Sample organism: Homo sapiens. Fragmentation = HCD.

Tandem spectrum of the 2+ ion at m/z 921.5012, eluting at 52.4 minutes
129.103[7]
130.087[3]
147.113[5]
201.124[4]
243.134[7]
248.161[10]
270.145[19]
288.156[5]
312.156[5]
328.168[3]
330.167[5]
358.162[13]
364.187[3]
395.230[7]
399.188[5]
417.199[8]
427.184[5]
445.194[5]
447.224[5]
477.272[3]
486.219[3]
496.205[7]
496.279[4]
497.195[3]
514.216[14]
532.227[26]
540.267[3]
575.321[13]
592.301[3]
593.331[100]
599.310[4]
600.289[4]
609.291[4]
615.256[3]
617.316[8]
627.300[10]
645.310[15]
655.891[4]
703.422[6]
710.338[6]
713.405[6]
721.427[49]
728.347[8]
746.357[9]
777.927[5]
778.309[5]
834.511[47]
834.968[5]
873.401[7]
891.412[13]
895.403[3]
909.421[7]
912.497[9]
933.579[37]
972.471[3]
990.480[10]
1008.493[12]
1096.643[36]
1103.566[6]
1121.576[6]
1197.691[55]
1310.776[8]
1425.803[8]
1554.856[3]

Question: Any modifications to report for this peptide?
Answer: None.

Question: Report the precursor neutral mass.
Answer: The calculation (m/z − 1.00728) × 2 returns 1840.988 Da.

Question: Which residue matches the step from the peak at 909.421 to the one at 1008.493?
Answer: The distance between the peaks is 99.072, which fits the residue mass of valine (V), 99.068.

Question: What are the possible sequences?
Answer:
1. SSLEDITYVLKPTFTK	99%

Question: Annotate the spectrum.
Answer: [(147.113, "y(1)"), (248.161, "y(2)"), (395.230, "y(3)"), (496.279, "y(4)"), (593.331, "y(5)"), (721.427, "y(6)"), (834.511, "y(7)"), (933.579, "y(8)"), (1096.643, "y(9)"), (1197.691, "y(10)"), (1310.776, "y(11)"), (655.891, "y(11)(2+)"), (1425.803, "y(12)"), (713.405, "y(12)(2+)"), (1554.856, "y(13)"), (777.927, "y(13)(2+)"), (288.156, "b(3)"), (417.199, "b(4)"), (532.227, "b(5)"), (645.310, "b(6)"), (746.357, "b(7)"), (909.421, "b(8)"), (1008.493, "b(9)"), (1121.576, "b(10)"), (129.103, "y(1)-H2O"), (130.087, "y(1)-NH3"), (575.321, "y(5)-H2O"), (703.422, "y(6)-H2O"), (270.145, "b(3)-H2O"), (399.188, "b(4)-H2O"), (514.216, "b(5)-H2O"), (627.300, "b(6)-H2O"), (728.347, "b(7)-H2O"), (891.412, "b(8)-H2O"), (990.480, "b(9)-H2O"), (1103.566, "b(10)-H2O"), (617.316, "a(6)"), (912.497, "precursor-H2O(2+)"), (201.124, "internal SL"), (243.134, "internal LE"), (312.156, "internal SLE-H2O"), (330.167, "internal SLE"), (358.162, "internal LED"), (364.187, "internal TYV"), (445.194, "internal SLED"), (447.224, "internal PTFT"), (477.272, "internal ITYV")]

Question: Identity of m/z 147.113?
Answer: At m/z 147.113: y(1), corresponding to the last residue (K), charge 1+.

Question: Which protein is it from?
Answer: Ubiquitin carboxyl-terminal hydrolase 39 (USP39, Q53GS9), residues 184 to 199.

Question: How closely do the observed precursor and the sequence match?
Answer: We calculate m/z 921.4984, so the error is +3.0 ppm.

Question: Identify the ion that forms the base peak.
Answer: m/z 593.331 = y(5); the last 5 residues (PTFTK), charge 1+.